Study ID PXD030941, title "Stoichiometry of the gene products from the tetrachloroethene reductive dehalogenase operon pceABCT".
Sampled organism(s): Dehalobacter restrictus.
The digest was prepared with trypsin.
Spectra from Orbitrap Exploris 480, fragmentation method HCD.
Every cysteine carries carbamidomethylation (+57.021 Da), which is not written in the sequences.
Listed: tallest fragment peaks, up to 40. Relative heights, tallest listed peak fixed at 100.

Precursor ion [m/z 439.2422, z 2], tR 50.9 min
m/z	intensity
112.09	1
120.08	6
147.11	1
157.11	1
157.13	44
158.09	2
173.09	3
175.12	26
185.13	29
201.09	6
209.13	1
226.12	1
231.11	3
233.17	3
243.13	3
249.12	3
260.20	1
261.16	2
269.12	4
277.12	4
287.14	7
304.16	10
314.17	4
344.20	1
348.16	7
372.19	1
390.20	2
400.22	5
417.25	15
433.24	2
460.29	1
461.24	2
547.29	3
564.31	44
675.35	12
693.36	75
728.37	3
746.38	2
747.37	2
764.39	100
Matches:
- IAEFIER (99%)
Modified residues: none
Formula: C40H64N10O12
Mass error: -0.8 ppm
Share of listed intensity explained: 96%
Protein match: Polyribonucleotide nucleotidyltransferase (pnp, A0A857DHG3)
Position in protein: 216-222
Measured neutral mass: 876.470 Da
Interpreted peaks: 112.09 [imm. R-NH3] | 120.08 [imm. F] | 157.11 [y1-H2O] | 157.13 [a2] | 158.09 [y1-NH3] | 173.09 [internal AE-CO] | 175.12 [y1] | 185.13 [b2] | 201.09 [internal AE] | 233.17 [internal FI-CO] | 243.13 [internal IE] | 249.12 [internal EF-CO] | 261.16 [internal FI] | 277.12 [internal EF] | 287.14 [y2-NH3] | 304.16 [y2] | 314.17 [b3] | 348.16 [internal AEF] | 372.19 [internal EFI-H2O] | 390.20 [internal EFI] | 400.22 [y3-NH3] | 417.25 [y3] | 433.24 [a4] | 461.24 [b4] | 547.29 [y4-NH3] | 564.31 [y4] | 675.35 [y5-H2O] | 693.36 [y5] | 746.38 [y6-H2O] | 747.37 [y6-NH3] | 764.39 [y6]